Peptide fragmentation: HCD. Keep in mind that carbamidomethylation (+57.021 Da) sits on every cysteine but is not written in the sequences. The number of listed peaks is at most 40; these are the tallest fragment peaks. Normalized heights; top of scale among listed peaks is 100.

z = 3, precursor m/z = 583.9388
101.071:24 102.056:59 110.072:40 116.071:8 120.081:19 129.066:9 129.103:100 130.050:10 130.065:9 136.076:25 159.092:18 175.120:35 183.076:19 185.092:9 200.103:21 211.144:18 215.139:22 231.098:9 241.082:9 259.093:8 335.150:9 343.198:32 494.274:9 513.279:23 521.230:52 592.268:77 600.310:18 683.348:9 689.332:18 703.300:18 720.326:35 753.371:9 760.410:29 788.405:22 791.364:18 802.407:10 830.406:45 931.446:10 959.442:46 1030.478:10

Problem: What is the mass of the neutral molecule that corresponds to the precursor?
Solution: 1748.795 Da, the result of (m/z minus 1.00728) times 3.

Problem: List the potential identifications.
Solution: ERQVSTEEAQAWCR
Posterior probability: 99%
Other candidates: none found

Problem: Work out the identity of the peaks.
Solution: 101.071 Imm-Q, 102.056 a1, 159.092 Imm-W, 175.120 y1, 200.103 internal-AQ, 231.098 internal-TE, 241.082 internal-EE-H2O, 259.093 internal-EE, 335.150 y2, 513.279 b4, 521.230 y3, 592.268 y4, 600.310 b5, 683.348 b6-H2O, 703.300 y5-NH3, 720.326 y5, 791.364 y6, 802.407 a7, 830.406 b7, 931.446 a8, 959.442 b8, 1030.478 b9

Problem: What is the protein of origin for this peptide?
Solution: Ras-related protein Rab-9A (RAB9A, P51151), residues 130 to 143.

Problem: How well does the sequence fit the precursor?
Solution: Calculated m/z: 583.9373; error: +2.6 ppm.

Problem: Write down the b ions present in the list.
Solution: b4, b5, b7, b8 and b9.

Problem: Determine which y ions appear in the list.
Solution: y1, y2, y3, y4, y5 and y6.